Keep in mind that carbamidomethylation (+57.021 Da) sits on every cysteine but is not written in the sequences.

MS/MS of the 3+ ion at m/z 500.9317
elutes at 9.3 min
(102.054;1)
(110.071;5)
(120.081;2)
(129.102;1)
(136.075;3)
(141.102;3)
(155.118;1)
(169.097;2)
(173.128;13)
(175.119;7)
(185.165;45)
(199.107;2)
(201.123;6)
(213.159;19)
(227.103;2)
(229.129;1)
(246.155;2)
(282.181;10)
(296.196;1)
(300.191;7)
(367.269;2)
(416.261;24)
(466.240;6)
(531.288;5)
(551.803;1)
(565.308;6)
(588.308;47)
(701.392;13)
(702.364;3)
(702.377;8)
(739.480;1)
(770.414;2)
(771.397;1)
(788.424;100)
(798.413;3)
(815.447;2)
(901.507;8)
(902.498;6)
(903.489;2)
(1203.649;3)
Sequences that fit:
#1 APETSLSIHVGSFR, 90%
Modified residues: none; Elemental formula: C66H105N19O21; Cleavages seen: 8 of 13; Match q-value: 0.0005; Precursor neutral mass: 1499.773 Da; Stretches of unproven order: A1-P2, S5-S7, G11-F13
Annotated peaks: y1 175.119; y4 466.240; y5 565.308; imm H 110.071; y6 702.364; y7-NH3 798.413; a2 141.102; y11 1203.649; imm F 120.081; b2 169.097; y7 815.447; imm E 102.054; y10++ 551.803

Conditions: Conditions of this sample: material: cells. enzyme=trypsin. Instrument | Orbitrap Fusion Lumos.